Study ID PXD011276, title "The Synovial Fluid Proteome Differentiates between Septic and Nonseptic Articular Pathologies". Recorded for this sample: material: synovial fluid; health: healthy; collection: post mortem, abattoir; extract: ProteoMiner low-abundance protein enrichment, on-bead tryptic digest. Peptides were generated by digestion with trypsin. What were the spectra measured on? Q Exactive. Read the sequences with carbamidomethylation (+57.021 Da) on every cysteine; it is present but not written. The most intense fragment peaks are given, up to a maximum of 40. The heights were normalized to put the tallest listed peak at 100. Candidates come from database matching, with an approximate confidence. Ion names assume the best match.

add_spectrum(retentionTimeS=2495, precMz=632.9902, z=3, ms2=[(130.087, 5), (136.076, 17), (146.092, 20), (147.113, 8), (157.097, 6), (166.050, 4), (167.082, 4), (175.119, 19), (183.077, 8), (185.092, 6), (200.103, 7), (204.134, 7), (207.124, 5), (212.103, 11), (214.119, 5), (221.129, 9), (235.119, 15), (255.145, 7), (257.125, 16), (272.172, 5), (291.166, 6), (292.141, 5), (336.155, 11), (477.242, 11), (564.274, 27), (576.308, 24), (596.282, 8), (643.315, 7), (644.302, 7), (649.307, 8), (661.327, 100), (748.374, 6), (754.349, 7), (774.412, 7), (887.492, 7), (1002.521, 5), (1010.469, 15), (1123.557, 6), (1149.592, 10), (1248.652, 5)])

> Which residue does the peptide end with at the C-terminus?
R (arginine).

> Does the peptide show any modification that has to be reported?
No, there is none to report.

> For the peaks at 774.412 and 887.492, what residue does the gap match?
The match is leucine or isoleucine (L/I): gap 113.080, residue mass 113.084.

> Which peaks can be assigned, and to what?
175.119 y1; 477.242 y4; 564.274 y5; 661.327 y6; 774.412 y7; 887.492 y8; 1002.521 y9; 1149.592 y10; 1248.652 y11; 257.125 b3; 649.307 b7; 748.374 b8; 1010.469 b10; 1123.557 b11; 643.315 y6-H2O; 644.302 y6-NH3; 157.097 internal SP-CO; 167.082 internal SP-H2O; 185.092 internal SP; 200.103 internal AQ; 207.124 internal PH-CO; 235.119 internal PH; 596.282 internal PHVFD

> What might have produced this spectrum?
1) GAQASPHVFDLLPSSSQR	99%

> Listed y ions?
y1, y4, y5, y6, y7, y8, y9, y10 and y11.

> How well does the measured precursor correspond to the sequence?
Error -0.1 ppm vs. calculated m/z 632.9903.

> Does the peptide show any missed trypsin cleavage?
None present.

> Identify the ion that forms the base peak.
The ion y6 accounts for m/z 661.327: the last 6 residues (PSSSQR), charge 1+.